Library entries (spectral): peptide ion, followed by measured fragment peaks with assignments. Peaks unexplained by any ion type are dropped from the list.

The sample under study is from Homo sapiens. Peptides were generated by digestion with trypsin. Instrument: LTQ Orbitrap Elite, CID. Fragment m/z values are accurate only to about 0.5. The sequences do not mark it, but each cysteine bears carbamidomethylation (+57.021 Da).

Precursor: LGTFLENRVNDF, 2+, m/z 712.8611
[
281.11 : 6% <y2>,
395.15 : 15% <y3>,
401.29 : 6% <b4-H2O>,
494.26 : 6% <y4>,
504.47 : 6% <a5>,
514.33 : 11% <b5-H2O>,
532.32 : 7% <b5>,
573.02 : 22% <b10(2+)>,
630.56 : 100% <b11(2+)>,
650.26 : 12% <y5>,
661.40 : 14% <b6>,
704.04 : 69% <p-H2O(2+)>,
764.48 : 25% <y6>,
765.42 : 10% <y6 13C>,
893.54 : 34% <y7>,
894.53 : 17% <y7 13C>,
914.62 : 6% <b8-NH3>,
931.59 : 18% <b8>,
1006.67 : 23% <y8>,
1007.56 : 12% <y8 13C>,
1013.52 : 6% <b9-NH3>,
1030.64 : 48% <b9>,
1031.66 : 26% <b9 13C>,
1144.77 : 10% <b10>
]
Chance of being right: 99%